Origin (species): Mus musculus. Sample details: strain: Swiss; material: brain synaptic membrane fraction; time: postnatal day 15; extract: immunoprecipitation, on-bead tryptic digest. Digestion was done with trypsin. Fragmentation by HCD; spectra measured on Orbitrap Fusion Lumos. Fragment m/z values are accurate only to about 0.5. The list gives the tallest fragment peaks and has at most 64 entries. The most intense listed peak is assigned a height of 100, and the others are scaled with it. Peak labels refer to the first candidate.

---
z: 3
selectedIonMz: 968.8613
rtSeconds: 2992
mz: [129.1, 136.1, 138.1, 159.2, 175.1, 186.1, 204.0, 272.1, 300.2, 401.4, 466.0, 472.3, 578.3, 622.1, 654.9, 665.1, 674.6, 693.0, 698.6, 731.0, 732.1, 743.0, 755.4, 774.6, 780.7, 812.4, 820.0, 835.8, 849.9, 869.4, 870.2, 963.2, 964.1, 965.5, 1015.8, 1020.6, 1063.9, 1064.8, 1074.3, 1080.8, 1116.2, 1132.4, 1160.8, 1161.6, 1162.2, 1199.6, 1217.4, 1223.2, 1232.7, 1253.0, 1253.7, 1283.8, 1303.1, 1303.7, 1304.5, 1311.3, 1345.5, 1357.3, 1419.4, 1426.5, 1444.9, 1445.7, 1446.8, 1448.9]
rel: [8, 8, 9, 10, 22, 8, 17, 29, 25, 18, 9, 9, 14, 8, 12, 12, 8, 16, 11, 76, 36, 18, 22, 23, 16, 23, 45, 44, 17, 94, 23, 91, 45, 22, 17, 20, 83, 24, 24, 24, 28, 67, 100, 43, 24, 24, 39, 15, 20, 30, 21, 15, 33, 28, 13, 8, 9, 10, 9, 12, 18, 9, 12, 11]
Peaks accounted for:
175.1,y1
1444.9,y12
820.0,y14++
1020.6,y18++
1063.9,y19++
1132.4,y20++
755.4,y20+++
1160.8,y21++
1217.4,y22++
1303.1,y24++
869.4,y24+++
300.2,b2
472.3,b4
731.0,b14++
674.6,y18-H2O+++
272.1,a2
401.4,y3 or b3
835.8,y23+++ or b23+++
1253.0,y23++ or b23++
963.2,precursor-H2O+++
159.2,immonium W
Proposed peptides:
* WITALGHSSGKQPPDRTTLTQVEIIR | near certain
Mods: none | Elemental formula: C128H210N38O39 | Precursor mass error: +0.1 ppm | Matched intensity: 54% | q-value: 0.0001 | Protein: Rho guanine nucleotide exchange factor 26 (Arhgef26, D3YYY8) | Residues: 771-796 | Taxon: Mus musculus | Observed mass: 2903.562 Da | Residues whose order the peaks leave open: W1-I2, T3-A4, S9-Q12, D15-I25